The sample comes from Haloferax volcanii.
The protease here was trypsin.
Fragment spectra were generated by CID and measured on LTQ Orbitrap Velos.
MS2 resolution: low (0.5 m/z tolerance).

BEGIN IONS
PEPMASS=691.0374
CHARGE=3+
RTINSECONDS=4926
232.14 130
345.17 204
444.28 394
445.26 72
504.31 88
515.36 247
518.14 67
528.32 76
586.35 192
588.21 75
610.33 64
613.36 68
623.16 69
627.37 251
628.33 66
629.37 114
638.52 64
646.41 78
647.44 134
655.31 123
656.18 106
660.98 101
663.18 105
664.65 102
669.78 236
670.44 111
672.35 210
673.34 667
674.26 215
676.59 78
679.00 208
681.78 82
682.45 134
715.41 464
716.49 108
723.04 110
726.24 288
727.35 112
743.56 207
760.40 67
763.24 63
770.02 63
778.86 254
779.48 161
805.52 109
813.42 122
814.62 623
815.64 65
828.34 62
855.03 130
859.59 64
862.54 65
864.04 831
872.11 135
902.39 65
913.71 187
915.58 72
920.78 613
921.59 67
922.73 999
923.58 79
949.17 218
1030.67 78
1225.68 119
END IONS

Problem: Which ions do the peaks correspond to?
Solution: y19^2+ at 922.73 | b18^2+ at 864.04 | y13^2+ at 673.34 | b17^2+ at 814.62 | b19^2+ at 920.78 | y7 at 715.41 | y4 at 444.28 | b16^2+ at 778.86 | b7 at 627.37 | y5 at 515.36 | b20^2+ at 949.17 | b14^2+ at 679.00 | b15^2+ at 743.56 | y3 at 345.17 | y6 at 586.35 | y19-H2O^2+ at 913.71 | y18^2+ at 872.11 | y2 at 232.14 | b18-H2O^2+ at 855.03 | b9 at 813.42 | y14^2+ at 723.04 | b17-H2O^2+ at 805.52 | y7 isotope at 716.49 | y10 at 1030.67 | b6 at 528.32 | y9 at 915.58 | y4 isotope at 445.26 | b13-H2O^2+ at 613.36 | b7 isotope at 628.33 | b7-NH3 at 610.33 | b16-H2O^2+ at 770.02

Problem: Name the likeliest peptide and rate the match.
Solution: NITGAAVVSDLDSIEAAVLGR - 99%

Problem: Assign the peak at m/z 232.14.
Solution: The ion y2 accounts for m/z 232.14: the last 2 residues (GR), charge 1+.